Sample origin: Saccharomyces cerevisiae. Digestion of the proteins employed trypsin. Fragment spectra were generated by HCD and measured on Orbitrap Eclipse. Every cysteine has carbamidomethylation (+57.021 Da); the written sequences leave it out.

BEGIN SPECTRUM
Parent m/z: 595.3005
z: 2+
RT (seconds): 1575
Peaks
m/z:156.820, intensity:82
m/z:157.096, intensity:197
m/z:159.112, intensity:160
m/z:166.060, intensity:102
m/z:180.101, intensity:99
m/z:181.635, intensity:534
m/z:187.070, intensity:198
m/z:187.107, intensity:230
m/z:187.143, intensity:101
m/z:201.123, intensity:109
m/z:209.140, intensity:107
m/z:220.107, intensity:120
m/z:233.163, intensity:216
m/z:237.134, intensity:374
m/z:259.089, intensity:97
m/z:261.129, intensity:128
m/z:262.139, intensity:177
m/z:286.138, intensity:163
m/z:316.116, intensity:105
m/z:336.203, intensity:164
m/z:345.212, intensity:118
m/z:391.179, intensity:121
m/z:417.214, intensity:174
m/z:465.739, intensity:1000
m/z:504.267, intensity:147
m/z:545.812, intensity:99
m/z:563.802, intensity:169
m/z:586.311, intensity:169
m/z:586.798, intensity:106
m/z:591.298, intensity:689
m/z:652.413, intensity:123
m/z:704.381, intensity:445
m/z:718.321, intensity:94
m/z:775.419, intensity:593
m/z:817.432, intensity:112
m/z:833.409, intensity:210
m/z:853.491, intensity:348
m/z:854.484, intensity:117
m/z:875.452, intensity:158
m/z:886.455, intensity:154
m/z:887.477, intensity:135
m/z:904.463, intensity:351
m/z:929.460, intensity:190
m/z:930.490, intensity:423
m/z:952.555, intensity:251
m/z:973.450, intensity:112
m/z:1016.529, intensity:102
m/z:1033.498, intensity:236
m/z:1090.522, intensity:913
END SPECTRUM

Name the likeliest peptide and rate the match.
VGEEALSIEDK (confidence 0.99)

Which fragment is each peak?
y10 at 1090.522, y5 at 591.298, y7 at 775.419, y6 at 704.381, y8 at 904.463, y9 at 1033.498, b2 at 157.096, y2 at 262.139, b3 at 286.138, y8-H2O at 886.455, y4 at 504.267, y3 at 391.179, precursor-NH3++ at 586.798

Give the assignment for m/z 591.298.
m/z 591.298: y5, the last 5 residues (SIEDK), charge 1+.

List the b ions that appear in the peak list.
b2 and b3.